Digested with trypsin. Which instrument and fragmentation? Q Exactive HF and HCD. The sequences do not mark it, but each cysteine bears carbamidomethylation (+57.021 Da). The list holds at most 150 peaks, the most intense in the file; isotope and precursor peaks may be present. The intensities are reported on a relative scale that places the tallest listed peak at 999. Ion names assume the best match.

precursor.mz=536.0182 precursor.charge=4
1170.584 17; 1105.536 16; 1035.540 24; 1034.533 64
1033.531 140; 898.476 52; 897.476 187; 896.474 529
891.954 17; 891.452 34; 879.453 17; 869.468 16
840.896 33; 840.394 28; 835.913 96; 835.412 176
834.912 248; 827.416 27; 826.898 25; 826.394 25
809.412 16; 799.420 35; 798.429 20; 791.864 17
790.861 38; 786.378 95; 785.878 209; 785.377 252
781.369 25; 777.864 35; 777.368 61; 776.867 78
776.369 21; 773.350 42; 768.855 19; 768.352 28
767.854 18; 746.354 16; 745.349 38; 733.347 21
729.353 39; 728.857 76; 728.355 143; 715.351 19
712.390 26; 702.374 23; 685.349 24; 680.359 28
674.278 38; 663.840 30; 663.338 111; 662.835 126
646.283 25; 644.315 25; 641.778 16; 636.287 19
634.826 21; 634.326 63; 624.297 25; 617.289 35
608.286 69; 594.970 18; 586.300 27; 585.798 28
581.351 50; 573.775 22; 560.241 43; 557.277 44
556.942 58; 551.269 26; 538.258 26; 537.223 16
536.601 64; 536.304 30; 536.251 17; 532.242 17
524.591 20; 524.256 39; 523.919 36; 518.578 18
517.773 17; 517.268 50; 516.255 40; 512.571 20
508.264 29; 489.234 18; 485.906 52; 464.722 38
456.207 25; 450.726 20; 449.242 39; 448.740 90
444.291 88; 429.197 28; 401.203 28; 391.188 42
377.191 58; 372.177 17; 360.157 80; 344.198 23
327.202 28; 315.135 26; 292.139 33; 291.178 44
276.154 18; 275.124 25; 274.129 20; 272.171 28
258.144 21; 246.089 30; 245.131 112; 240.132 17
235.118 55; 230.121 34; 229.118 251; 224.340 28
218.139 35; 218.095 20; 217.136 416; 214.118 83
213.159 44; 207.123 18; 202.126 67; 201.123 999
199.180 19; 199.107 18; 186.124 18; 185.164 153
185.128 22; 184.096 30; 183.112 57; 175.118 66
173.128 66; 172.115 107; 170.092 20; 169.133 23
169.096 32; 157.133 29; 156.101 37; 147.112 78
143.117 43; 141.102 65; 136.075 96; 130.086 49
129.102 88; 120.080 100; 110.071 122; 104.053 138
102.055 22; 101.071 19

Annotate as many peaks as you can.
175.118: y1, 444.291: y4, 581.351: y5, 291.178: y5++, 712.390: y6, 799.420: y7, 896.474: y8, 448.740: y8++, 1033.531: y9, 517.268: y9++, 1170.584: y10, 585.798: y10++, 634.326: y11++, 662.835: y12++, 728.355: y13++, 485.906: y13+++, 785.377: y14++, 523.919: y14+++, 834.912: y15++, 556.942: y15+++, 891.452: y16++, 229.118: b2, 360.157: b3, 879.453: y8-NH3, 508.264: y9-H2O++, 776.369: y14-H2O++, 776.867: y14-NH3++, 826.394: y15-NH3++, 201.123: a2, 185.164: int(IV-CO), 186.124: int(VN-CO), 207.123: int(PH-CO), 213.159: int(IV), 214.118: int(VN), 217.136: int(LM-CO), 218.095: int(NM-CO), 235.118: int(PH), 245.131: int(LM), 246.089: int(NM), 275.124: int(HH), 292.139: int(GPH), 327.202: int(IVN), 344.198: int(MIV), 372.177: int(PHH), 429.197: int(GPHH), 104.053: immonium M, 110.071: immonium H, 202.126: a2 iso1, 218.139: int(LM-CO) iso1, 230.121: b2 iso1, 449.242: y8++ iso1, 517.773: y9++ iso1, 524.256: y14+++ iso1, 524.591: y14+++ iso2, 557.277: y15+++ iso1, 586.300: y10++ iso1, 634.826: y11++ iso1, 663.338: y12++ iso1, 663.840: y12++ iso2, 728.857: y13++ iso1, 729.353: y13++ iso2, 777.368: y14-NH3++ iso1, 777.864: y14-NH3++ iso2, 785.878: y14++ iso1, 786.378: y14++ iso2, 826.898: y15-NH3++ iso1, 835.412: y15++ iso1, 835.913: y15++ iso2, 891.954: y16++ iso1, 897.476: y8 iso1, 898.476: y8 iso2, 1034.533: y9 iso1, 1035.540: y9 iso2

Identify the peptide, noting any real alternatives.
DLMIVNMGPHHPSMHGVLR
Estimated confidence: 99%
Lower-ranked matches: n/a

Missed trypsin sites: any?
None.

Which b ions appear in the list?
b2 and b3.

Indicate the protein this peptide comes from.
NAD(P)H-quinone oxidoreductase subunit H, chloroplastic (ndhH, P56753, Arabidopsis thaliana), residues 9 to 27; number of other genes with the same peptide: 3.